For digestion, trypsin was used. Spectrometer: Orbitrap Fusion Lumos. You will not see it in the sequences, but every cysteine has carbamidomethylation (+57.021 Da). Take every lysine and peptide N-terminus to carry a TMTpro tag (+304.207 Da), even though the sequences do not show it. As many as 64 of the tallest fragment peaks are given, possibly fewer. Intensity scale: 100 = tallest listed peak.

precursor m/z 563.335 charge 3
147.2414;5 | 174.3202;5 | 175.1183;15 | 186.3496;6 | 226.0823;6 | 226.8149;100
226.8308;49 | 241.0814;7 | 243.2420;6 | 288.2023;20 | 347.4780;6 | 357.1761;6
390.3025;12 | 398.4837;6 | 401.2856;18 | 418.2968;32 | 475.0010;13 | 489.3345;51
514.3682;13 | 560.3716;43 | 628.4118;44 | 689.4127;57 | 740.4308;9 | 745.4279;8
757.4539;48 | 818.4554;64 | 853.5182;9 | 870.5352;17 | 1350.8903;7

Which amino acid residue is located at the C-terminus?
Arginine, i.e. R.

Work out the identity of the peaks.
175.12 -> y1 +R, 288.20 -> y2 +L, 401.29 -> y3 +L, 514.37 -> y4 +L, 628.41 -> y5 +N, 757.45 -> y6 +E, 870.54 -> y7 +I, 418.30 -> b1 +I, 489.33 -> b2 +A, 560.37 -> b3 +A, 689.41 -> b4 +E, 818.46 -> b5 +E, 740.43 -> y6-NH3, 853.52 -> y7-NH3, 390.30 -> a1, 357.18 -> int IEN

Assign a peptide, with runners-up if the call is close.
IAAEEIENLLLR
Assignment confidence: 99%

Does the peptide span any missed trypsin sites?
None were missed.

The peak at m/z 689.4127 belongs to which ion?
m/z 689.4127: b4, the first 4 residues (IAAE), charge 1+.

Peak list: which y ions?
y1, y2, y3, y4, y5, y6 and y7.